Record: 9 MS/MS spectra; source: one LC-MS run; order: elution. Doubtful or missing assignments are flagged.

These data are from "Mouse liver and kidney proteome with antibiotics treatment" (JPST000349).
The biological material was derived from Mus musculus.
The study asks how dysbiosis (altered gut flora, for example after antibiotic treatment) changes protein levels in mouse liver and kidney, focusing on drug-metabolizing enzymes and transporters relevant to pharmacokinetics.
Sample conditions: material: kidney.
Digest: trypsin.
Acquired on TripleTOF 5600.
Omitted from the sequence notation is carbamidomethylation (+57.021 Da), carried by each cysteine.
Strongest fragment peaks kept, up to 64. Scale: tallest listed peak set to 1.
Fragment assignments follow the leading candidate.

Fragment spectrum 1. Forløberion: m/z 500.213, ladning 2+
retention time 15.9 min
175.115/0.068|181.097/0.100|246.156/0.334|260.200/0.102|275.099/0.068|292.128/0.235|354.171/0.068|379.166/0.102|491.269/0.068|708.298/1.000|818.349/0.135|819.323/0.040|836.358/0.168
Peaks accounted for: {"y2 +AR": 246.156, "y6": 708.298, "y7 +Q": 836.358, "b2 +YQ": 292.128, "y7-H2O": 818.349, "y7-NH3": 819.323, "b2-NH3": 275.099}
Shortlist:
1. YQSMEDAR | near certain
Chemical formula: C40H62N12O16S
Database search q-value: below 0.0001
Order taken from the database: S3-D6, A7-R8

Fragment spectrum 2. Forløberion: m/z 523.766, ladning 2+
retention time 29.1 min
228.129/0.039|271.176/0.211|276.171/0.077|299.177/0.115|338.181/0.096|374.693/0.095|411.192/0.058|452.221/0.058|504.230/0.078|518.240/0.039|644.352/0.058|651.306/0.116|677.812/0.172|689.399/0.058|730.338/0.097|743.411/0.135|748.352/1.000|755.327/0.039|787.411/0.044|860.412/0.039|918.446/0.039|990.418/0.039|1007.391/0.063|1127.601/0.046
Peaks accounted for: {"y2 +YR": 338.181, "y5 +SPE": 651.306, "y6 +P": 748.352, "b4": 299.177, "y6-H2O": 730.338, "a4": 271.176}
Shortlist:
1. GAGLPSPEYR | very likely
Chemical formula: C46H71N13O15
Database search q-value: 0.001
Order taken from the database: G1-L4, S6-E8, Y9-R10

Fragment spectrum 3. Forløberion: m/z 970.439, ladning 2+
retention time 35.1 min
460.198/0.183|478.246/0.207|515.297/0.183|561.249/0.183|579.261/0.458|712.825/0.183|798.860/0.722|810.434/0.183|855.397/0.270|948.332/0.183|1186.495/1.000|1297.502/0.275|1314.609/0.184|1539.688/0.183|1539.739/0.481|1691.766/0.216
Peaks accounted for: {"y5": 579.261, "y7 +YL": 855.397, "y11": 1186.495, "y14 +PQQ": 1539.688, "y15 2+ +G": 798.860, "y4-H2O": 460.198, "y5-H2O": 561.249, "y16-H2O": 1691.766}
Shortlist:
1. ETIGPQQGCGGYLTEDSK | very likely
Chemical formula: C80H126N22O32S
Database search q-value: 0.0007
Protein's organism: Mus musculus
Order taken from the database: E1-I3, P5-Q7, G8-G11, Y12-L13, T14-K18

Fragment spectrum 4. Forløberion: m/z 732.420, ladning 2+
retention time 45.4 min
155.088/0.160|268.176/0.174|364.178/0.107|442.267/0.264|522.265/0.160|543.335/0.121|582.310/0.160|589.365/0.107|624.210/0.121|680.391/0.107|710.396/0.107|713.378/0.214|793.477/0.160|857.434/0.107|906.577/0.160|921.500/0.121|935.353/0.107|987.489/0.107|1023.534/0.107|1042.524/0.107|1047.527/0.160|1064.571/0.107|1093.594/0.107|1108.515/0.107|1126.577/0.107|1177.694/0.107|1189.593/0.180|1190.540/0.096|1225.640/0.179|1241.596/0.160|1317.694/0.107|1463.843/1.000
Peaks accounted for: {"y5": 543.335, "y6 +H": 680.391, "y7 +L": 793.477, "y8 +L": 906.577, "y11 +LGT": 1177.694, "y11 2+": 589.365, "b10": 921.500, "parent": 1463.843}
Shortlist:
1. AGASLGTLLHTPGLR | very likely
Chemical formula: C64H110N20O19
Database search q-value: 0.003
Protein's organism: Mus musculus
Order taken from the database: A1-S4, L5-T7, T11-R15

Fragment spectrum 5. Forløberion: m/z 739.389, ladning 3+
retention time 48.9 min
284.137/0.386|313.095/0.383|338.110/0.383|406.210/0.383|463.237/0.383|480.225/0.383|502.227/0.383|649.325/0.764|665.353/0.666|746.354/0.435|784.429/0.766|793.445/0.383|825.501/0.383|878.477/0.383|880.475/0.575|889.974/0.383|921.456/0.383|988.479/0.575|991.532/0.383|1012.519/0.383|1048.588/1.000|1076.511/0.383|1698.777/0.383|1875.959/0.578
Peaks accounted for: {"y6": 793.445, "y7 +S": 880.475, "y9 +PA": 1048.588, "y14 2+": 784.429, "y16 2+ +PN": 889.974, "y17 +P": 1875.959, "b7": 649.325, "int(PPPN)": 406.210}
Shortlist:
1. VSGPPPNPPPIDPASLEEFKK | very likely
Chemical formula: C102H158N24O31
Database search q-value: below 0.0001
Protein's organism: Mus musculus
Order taken from the database: V1-P4, P6-N7, P8-D12, P13-A14, L16-K21

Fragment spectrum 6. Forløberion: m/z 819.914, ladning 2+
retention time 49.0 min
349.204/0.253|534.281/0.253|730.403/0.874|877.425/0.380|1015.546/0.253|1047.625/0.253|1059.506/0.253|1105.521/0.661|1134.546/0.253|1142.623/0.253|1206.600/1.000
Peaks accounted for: {"y7": 730.403, "y8 +M[+15.9949]": 877.425, "y10 +DI": 1105.521, "y11 +T": 1206.600, "b10": 1134.546}
Shortlist:
1. GVYLTDIM[+15.9949]PQGVAMK | very likely
Chemical formula: C72H119N17O22S2
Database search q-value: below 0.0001
Protein's organism: Mus musculus
Order taken from the database: G1-L4, D6-I7, P9-Q10, G11-K15

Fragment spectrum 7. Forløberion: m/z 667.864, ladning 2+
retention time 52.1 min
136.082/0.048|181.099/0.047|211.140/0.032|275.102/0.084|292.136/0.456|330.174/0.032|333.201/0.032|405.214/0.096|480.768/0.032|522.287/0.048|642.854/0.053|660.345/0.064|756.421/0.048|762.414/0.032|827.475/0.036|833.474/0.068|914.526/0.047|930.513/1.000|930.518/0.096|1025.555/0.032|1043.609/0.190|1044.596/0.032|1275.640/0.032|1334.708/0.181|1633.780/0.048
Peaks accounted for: {"y7": 762.414, "y8 +A": 833.474, "y9 +P": 930.518, "y10 +I": 1043.609, "b3 +YQI": 405.214, "b2-NH3": 275.102}
Shortlist:
1. YQIPALAQAGFR | very likely
Chemical formula: C62H95N17O16
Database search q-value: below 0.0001
Protein's organism: Mus musculus
Order taken from the database: Y1-Q2, L6-R12

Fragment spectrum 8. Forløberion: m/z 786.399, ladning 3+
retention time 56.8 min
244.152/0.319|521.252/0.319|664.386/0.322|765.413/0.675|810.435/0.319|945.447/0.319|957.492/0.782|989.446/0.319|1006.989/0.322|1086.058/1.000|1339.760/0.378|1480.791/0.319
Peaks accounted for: {"y6": 664.386, "y7 +T": 765.413, "y18 2+": 1006.989, "y20 2+ +SA": 1086.058}
Shortlist:
1. SVSAVGQTFSRDEDLTAFLASR | toss-up

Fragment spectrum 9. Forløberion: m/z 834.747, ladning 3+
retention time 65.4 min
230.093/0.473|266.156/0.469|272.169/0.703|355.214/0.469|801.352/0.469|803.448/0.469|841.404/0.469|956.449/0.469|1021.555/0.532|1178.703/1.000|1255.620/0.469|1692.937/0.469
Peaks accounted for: {"y2 +PR": 272.169, "y7": 841.404, "y8 +D": 956.449, "y11 +SVI": 1255.620, "b7": 801.352}
Shortlist:
1. TQCSQPVFVSISVIDEPDLDPR | toss-up